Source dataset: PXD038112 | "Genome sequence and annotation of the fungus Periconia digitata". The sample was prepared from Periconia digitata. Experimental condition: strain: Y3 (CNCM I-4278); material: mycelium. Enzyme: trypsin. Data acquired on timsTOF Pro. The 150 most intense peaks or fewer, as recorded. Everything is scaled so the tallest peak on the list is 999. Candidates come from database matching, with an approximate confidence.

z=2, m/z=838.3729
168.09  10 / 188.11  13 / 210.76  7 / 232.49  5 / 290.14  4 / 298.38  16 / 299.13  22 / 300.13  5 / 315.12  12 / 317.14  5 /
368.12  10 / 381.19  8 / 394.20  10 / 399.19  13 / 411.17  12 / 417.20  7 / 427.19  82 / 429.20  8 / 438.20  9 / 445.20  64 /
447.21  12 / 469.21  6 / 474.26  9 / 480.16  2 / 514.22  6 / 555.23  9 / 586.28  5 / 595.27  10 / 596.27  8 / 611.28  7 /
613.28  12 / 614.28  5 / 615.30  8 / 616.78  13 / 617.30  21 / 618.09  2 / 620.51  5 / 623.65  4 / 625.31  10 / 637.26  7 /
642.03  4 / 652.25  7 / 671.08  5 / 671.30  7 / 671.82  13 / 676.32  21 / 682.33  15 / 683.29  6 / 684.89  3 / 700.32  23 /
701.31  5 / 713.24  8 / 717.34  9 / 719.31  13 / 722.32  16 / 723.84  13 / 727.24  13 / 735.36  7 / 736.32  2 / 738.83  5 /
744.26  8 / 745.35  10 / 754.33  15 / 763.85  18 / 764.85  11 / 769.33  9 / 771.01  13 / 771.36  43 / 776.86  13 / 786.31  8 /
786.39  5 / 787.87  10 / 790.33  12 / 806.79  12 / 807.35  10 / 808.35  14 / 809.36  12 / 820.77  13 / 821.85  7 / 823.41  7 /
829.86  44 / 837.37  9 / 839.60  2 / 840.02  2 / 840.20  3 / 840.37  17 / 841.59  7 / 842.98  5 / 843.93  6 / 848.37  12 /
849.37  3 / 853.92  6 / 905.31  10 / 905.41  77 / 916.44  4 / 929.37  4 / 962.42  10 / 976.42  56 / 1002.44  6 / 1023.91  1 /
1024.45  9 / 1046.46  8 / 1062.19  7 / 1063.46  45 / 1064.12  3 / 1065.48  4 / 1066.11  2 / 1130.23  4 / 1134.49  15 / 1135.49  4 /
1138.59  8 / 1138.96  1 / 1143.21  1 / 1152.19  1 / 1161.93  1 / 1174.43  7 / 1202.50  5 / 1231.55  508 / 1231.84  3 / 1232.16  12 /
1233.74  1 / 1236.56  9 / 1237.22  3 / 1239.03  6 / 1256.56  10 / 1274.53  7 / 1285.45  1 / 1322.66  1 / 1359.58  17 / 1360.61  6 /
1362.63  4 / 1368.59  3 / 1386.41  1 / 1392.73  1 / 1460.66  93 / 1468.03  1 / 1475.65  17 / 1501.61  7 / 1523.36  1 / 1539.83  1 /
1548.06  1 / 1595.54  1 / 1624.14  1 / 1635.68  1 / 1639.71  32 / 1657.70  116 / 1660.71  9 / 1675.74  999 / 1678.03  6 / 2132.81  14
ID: NTTQPASAGGDSDALDR
Certainty: 0.99
Competing matches: none
Modifications: none; Mass error: -7.9 ppm; Organism: Periconia digitata; Cleavage: one end was not made by the enzyme; Order not shown by the fragments: N1-T2, G10-D11, S12-D13, A14-L15
Interpreted peaks:
- 290.14: y2
- 299.13: b3-H2O
- 317.14: b3
- 427.19: b4-H2O
- 445.20: b4
- 474.26: y4
- 595.27: b6-H2O
- 596.27: b6-H2O isotope
- 613.28: b6
- 614.28: b6 isotope
- 671.30: y14-H2O^2+
- 676.32: y6
- 682.33: b7-H2O
- 683.29: b7-NH3
- 700.32: b7
- 722.32: y15-NH3^2+
- 754.33: b8-NH3
- 771.36: b8
- 829.86: precursor-NH3^2+
- 848.37: y8
- 849.37: y8 isotope
- 905.41: y9
- 976.42: y10
- 1063.46: y11
- 1134.49: y12
- 1135.49: y12 isotope
- 1202.50: b13
- 1231.55: y13
- 1359.58: y14
- 1368.59: b15-H2O
- 1460.66: y15
- 1501.61: b16
- 1675.74: precursor